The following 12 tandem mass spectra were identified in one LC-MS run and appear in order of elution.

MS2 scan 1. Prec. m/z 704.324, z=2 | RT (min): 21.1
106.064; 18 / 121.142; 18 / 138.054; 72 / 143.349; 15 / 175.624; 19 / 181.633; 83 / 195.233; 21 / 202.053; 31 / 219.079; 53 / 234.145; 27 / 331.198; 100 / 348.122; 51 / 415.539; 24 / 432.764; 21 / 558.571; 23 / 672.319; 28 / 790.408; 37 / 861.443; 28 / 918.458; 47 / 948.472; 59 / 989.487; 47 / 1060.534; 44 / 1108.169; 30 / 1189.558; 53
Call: AM(ox)EAASESANVPSK (probable)
Fragment annotation: 219.079 -> b2; 234.145 -> y2; 331.198 -> y3; 348.122 -> b3; 918.458 -> y9; 989.487 -> y10; 1060.534 -> y11; 1189.558 -> y12

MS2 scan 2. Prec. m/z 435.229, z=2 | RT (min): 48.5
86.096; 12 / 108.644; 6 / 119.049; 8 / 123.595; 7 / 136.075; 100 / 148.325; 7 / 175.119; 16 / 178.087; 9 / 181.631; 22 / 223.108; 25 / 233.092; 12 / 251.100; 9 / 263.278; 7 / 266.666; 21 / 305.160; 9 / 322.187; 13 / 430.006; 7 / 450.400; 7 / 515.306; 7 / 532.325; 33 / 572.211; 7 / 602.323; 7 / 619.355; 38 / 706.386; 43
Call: YSSPLFR (confident)
Fragment annotation: 86.096 -> immonium L/I; 136.075 -> immonium Y; 175.119 -> y1; 223.108 -> a2; 233.092 -> b2-H2O; 251.100 -> b2; 266.666 -> y4 2+; 305.160 -> y2-NH3; 322.187 -> y2; 532.325 -> y4; 602.323 -> y5-NH3; 619.355 -> y5; 706.386 -> y6

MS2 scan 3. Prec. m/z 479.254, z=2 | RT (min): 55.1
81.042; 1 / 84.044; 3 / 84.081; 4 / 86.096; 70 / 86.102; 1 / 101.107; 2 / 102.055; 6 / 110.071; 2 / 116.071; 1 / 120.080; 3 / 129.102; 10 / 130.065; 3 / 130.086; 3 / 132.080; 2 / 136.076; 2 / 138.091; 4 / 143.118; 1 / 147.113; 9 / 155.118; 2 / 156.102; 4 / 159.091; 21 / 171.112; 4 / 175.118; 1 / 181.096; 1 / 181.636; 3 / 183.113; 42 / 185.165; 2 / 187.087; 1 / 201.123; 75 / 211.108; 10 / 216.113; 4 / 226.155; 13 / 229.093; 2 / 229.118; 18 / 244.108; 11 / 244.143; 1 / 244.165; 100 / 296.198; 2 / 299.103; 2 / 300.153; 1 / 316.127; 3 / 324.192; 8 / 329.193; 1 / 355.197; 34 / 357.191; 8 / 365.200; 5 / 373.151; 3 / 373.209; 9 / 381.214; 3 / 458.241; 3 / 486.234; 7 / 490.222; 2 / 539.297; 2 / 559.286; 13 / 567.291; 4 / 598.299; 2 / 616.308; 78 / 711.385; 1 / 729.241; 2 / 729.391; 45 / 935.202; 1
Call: EVLGWEPK (confident)
Fragment annotation: 84.044 -> immonium E-H2O; 84.081 -> immonium K-NH3; 86.096 -> immonium L/I; 101.107 -> immonium K; 102.055 -> a1; 129.102 -> y1-H2O; 130.086 -> y1-NH3; 143.118 -> internal LG-CO; 147.113 -> y1; 159.091 -> immonium W; 171.112 -> internal LG; 201.123 -> a2; 211.108 -> b2-H2O; 216.113 -> internal GW-CO; 226.155 -> y2-H2O; 229.118 -> b2; 244.108 -> internal GW; 244.165 -> y2; 316.127 -> internal WE; 324.192 -> b3-H2O; 355.197 -> y3-H2O; 357.191 -> internal LGW; 365.200 -> y6 2+; 373.151 -> internal GWE; 373.209 -> y3; 381.214 -> b4-H2O; 486.234 -> internal LGWE; 559.286 -> y4; 567.291 -> b5-H2O; 598.299 -> y5-H2O; 616.308 -> y5; 711.385 -> y6-H2O; 729.391 -> y6

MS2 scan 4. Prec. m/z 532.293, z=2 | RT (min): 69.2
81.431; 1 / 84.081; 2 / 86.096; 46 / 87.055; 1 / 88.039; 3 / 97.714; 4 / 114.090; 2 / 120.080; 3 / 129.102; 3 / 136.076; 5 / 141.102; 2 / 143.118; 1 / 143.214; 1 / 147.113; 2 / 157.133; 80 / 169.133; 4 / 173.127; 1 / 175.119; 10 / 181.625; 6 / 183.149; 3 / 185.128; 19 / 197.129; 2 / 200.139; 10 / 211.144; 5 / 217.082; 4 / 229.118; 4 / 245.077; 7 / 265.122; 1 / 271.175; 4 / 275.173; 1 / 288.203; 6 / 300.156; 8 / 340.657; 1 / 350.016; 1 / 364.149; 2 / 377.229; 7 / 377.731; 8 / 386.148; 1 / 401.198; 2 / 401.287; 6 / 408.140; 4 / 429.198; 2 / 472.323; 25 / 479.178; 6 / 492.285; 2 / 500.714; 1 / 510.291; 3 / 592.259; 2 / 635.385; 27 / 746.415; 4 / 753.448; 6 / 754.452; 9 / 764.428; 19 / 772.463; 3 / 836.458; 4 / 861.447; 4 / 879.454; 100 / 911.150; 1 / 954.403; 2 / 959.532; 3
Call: AIDEYAILR (confident)
Fragment annotation: 86.096 -> immonium L/I; 88.039 -> immonium D; 136.076 -> immonium Y; 157.133 -> a2; 175.119 -> y1; 185.128 -> b2; 217.082 -> internal DE-CO; 229.118 -> internal ID; 245.077 -> internal DE; 271.175 -> y2-NH3; 288.203 -> y2; 300.156 -> b3; 364.149 -> internal EYA; 401.287 -> y3; 408.140 -> internal DEY; 429.198 -> b4; 472.323 -> y4; 479.178 -> internal DEYA; 592.259 -> b5; 635.385 -> y5; 746.415 -> y6-H2O; 764.428 -> y6; 861.447 -> y7-H2O; 879.454 -> y7

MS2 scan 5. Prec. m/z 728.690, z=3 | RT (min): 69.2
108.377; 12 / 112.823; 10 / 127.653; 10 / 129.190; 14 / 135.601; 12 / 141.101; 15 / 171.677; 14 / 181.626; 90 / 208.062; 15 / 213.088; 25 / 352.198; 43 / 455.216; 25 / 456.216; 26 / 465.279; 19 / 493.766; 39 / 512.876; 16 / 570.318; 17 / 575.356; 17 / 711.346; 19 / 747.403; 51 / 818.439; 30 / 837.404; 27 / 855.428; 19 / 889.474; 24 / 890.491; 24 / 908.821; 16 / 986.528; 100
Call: THIISESSPDMPAAGDVTLSR (probable)
Fragment annotation: 213.088 -> internal PD; 352.198 -> b3; 465.279 -> b4; 493.766 -> y10 2+; 575.356 -> y5; 747.403 -> y7; 818.439 -> y8; 837.404 -> b8-H2O; 855.428 -> b8; 889.474 -> y9; 986.528 -> y10

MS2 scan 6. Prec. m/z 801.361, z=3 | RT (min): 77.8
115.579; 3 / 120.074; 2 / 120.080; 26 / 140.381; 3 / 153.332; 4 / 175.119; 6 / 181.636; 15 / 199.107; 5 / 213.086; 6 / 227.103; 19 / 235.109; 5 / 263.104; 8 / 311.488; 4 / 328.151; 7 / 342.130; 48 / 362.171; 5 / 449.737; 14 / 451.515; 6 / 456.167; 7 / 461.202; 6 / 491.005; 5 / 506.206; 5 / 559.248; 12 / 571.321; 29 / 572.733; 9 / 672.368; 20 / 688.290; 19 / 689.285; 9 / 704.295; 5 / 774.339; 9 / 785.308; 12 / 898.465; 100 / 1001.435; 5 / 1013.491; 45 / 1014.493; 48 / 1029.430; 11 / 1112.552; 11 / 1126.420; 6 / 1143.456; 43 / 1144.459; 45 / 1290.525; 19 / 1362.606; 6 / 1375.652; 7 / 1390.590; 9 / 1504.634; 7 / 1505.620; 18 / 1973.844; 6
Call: RDASEENPEDFVDPETPLGER (probable)
Fragment annotation: 120.080 -> immonium F; 175.119 -> y1; 199.107 -> internal TP; 213.086 -> internal DP; 227.103 -> internal PE; 235.109 -> internal DF-CO; 263.104 -> internal DF; 328.151 -> internal PET; 342.130 -> internal PED; 362.171 -> internal DFV; 449.737 -> y8 2+; 506.206 -> b9-NH3 2+; 559.248 -> b5; 571.321 -> y5; 672.368 -> y6; 688.290 -> b6; 785.308 -> b7-NH3; 898.465 -> y8; 1013.491 -> y9; 1014.493 -> y9 M+1; 1112.552 -> y10; 1126.420 -> b10-NH3; 1143.456 -> b10; 1144.459 -> b10 M+1; 1290.525 -> b11

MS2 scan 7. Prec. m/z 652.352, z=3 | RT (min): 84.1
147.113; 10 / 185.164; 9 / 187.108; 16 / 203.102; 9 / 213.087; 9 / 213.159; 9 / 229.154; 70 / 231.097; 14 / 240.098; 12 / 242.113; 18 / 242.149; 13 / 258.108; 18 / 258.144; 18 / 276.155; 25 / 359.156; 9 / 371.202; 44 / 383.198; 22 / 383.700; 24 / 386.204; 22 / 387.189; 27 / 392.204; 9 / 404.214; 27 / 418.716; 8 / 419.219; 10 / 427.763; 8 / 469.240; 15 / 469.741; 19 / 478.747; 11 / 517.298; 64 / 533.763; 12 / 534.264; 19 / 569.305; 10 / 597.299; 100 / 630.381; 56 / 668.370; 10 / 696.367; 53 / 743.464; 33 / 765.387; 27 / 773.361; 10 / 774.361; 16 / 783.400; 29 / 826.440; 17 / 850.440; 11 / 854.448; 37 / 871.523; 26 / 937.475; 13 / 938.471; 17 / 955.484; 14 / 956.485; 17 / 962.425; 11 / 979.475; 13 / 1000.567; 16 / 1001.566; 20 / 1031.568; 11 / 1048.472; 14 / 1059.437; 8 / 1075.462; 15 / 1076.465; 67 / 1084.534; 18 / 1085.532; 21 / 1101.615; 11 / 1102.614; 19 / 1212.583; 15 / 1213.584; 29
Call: RDVPEVSATEQIILQEK (confident)
Fragment annotation: 147.113 -> y1; 187.108 -> internal VS; 203.102 -> internal TE-CO; 213.087 -> internal TE-H2O; 231.097 -> internal TE; 240.098 -> internal EQ-H2O; 242.149 -> internal QI; 258.108 -> internal EQ; 258.144 -> y2-H2O; 276.155 -> y2; 359.156 -> internal TEQ; 371.202 -> b3; 383.198 -> b7-H2O 2+; 386.204 -> y3-H2O; 387.189 -> y3-NH3; 392.204 -> b7 2+; 404.214 -> y3; 418.716 -> b8-H2O 2+; 469.240 -> b9-H2O 2+; 517.298 -> y4; 533.763 -> b10-H2O 2+; 569.305 -> a5; 597.299 -> b5; 630.381 -> y5; 668.370 -> a6; 696.367 -> b6; 743.464 -> y6; 765.387 -> b7-H2O; 783.400 -> b7; 871.523 -> y7; 937.475 -> b9-H2O; 955.484 -> b9; 1000.567 -> y8; 1001.566 -> y8 M+1; 1084.534 -> b10; 1085.532 -> b10 M+1; 1101.615 -> y9; 1212.583 -> b11

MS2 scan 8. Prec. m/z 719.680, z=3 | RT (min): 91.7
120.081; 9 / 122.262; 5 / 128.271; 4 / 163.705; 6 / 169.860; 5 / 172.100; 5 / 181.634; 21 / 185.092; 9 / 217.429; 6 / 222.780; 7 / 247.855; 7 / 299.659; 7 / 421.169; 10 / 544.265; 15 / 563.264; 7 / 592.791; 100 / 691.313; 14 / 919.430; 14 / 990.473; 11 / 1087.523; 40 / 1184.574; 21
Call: SGFEPSIPSAPPADLQEQMR (probable)
Fragment annotation: 120.081 -> immonium F; 185.092 -> internal PS; 421.169 -> b4; 544.265 -> y9 2+; 563.264 -> y4; 592.791 -> y10 2+; 691.313 -> y5; 919.430 -> y7; 990.473 -> y8; 1087.523 -> y9; 1184.574 -> y10

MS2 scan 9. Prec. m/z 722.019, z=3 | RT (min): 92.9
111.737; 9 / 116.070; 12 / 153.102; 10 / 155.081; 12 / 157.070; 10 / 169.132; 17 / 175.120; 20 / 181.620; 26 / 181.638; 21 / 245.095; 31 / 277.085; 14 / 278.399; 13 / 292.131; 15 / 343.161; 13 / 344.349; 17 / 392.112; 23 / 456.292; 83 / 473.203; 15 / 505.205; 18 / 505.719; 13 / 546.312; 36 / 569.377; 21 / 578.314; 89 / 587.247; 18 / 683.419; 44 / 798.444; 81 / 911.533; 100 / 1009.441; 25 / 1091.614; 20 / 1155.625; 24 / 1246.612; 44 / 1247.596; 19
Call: IDEM(ox)YQVNPM(ox)LDNLPAIR (probable)
Fragment annotation: 175.120 -> y1; 245.095 -> internal PM(ox); 277.085 -> internal EM(ox); 292.131 -> internal YQ; 343.161 -> internal LDN; 392.112 -> internal DEM(ox); 456.292 -> y4; 505.205 -> b4; 546.312 -> y10-CH4SO 2+; 569.377 -> y5; 578.314 -> y10 2+; 587.247 -> internal PM(ox)LDN; 683.419 -> y6; 798.444 -> y7; 911.533 -> y8; 1009.441 -> b8; 1155.625 -> y10

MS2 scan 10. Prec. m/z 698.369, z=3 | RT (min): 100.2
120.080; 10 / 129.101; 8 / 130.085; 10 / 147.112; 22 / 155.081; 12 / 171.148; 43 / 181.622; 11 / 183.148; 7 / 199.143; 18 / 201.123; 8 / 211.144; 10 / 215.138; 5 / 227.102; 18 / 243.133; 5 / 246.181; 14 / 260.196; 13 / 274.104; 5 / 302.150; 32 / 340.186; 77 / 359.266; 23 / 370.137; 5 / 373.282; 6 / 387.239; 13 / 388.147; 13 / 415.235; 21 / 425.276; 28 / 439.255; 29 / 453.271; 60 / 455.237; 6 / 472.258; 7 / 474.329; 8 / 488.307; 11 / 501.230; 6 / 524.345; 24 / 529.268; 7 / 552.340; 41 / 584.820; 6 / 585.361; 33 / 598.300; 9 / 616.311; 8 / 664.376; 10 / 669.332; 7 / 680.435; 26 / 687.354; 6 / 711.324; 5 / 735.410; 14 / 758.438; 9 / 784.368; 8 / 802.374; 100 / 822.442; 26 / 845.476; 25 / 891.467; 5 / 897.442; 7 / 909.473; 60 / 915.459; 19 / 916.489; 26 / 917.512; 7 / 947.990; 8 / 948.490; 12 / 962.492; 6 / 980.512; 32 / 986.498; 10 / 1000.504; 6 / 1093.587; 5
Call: VVPGFLGGSADLASSNM(ox)TLLK (confident)
Fragment annotation: 120.080 -> immonium F; 129.101 -> y1-H2O; 130.085 -> y1-NH3; 147.112 -> y1; 171.148 -> a2; 199.143 -> b2; 260.196 -> y2; 274.104 -> internal SAD; 302.150 -> internal PGF; 373.282 -> y3; 415.235 -> internal PGFL; 455.237 -> y8 2+; 472.258 -> internal PGFLG; 474.329 -> y4; 735.410 -> y6; 758.438 -> y7-CH4SO; 822.442 -> y7; 845.476 -> y8-CH4SO; 891.467 -> y8-H2O; 909.473 -> y8; 947.990 -> y19 2+; 948.490 -> y19 2+ M+1; 962.492 -> y9-H2O; 980.512 -> y9; 1000.504 -> b11; 1093.587 -> y10

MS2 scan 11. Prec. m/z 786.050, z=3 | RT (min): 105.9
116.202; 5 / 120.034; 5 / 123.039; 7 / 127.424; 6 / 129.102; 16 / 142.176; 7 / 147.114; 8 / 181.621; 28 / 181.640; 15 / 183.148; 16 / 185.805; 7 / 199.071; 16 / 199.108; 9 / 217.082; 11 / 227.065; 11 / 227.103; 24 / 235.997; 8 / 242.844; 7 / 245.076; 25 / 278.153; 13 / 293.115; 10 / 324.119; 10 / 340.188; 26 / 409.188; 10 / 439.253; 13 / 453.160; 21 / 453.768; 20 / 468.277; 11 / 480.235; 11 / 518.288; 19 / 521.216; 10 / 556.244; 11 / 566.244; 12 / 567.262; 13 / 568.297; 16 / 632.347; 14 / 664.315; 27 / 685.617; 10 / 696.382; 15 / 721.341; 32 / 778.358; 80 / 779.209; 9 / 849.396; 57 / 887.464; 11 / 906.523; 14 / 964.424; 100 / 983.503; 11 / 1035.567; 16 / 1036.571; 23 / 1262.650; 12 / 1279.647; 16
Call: EDPELKPILDEIDAGGPSAMMK (confident)
Fragment annotation: 129.102 -> y1-H2O; 147.114 -> y1; 199.108 -> internal PE-CO; 217.082 -> a2; 227.065 -> b2-H2O; 227.103 -> internal PE; 245.076 -> b2; 278.153 -> y2; 324.119 -> b3-H2O; 340.188 -> internal PEL; 409.188 -> y3; 439.253 -> internal PILD; 453.160 -> b4-H2O; 480.235 -> y4; 518.288 -> b9 2+; 566.244 -> b5-H2O; 567.262 -> y5; 568.297 -> internal PILDE; 664.315 -> y6; 721.341 -> y7; 778.358 -> y8; 849.396 -> y9; 964.424 -> y10; 1035.567 -> b9; 1279.647 -> b11

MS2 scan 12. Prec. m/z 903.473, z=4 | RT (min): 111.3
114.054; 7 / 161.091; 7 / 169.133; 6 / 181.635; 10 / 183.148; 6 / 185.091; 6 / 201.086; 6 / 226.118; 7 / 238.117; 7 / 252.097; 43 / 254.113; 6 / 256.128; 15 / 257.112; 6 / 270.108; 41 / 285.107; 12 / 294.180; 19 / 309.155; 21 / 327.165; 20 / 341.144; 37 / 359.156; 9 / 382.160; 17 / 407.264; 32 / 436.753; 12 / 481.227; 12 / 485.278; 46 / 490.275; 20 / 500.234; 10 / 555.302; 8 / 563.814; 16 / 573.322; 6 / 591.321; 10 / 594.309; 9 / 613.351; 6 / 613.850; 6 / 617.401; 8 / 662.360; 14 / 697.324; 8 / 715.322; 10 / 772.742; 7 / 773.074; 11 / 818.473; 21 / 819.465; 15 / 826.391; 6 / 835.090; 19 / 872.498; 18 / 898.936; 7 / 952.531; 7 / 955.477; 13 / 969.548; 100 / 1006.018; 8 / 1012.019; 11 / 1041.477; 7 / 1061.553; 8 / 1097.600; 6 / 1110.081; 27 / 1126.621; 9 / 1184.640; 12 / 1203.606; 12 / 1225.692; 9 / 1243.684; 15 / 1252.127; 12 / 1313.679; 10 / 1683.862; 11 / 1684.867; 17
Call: (ac)-ASSAPPVLPISNPQTVPSAAPSSVESQPPIATPAFR (probable)
Fragment annotation: 114.054 -> b1; 201.086 -> b2; 238.117 -> internal SAP-H2O; 256.128 -> internal SAP; 270.108 -> b3-H2O; 294.180 -> internal PPV; 309.155 -> internal PQT-H2O; 327.165 -> internal PQT; 341.144 -> b4-H2O; 359.156 -> b4; 407.264 -> internal PPVL; 436.753 -> y8 2+; 485.278 -> y9 2+; 490.275 -> y4; 500.234 -> internal PSSVE; 591.321 -> y5; 617.401 -> internal PPVLPI; 662.360 -> y6; 872.498 -> y8; 952.531 -> y9-NH3; 969.548 -> y9; 1097.600 -> y10; 1184.640 -> y11; 1313.679 -> y12; 1683.862 -> y16; 1684.867 -> y16 M+1

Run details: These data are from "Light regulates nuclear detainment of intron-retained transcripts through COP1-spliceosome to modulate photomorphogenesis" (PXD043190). The sample originates from Arabidopsis thaliana. Proteolysis was carried out with trypsin. Data were collected with HCD fragmentation on Orbitrap Fusion.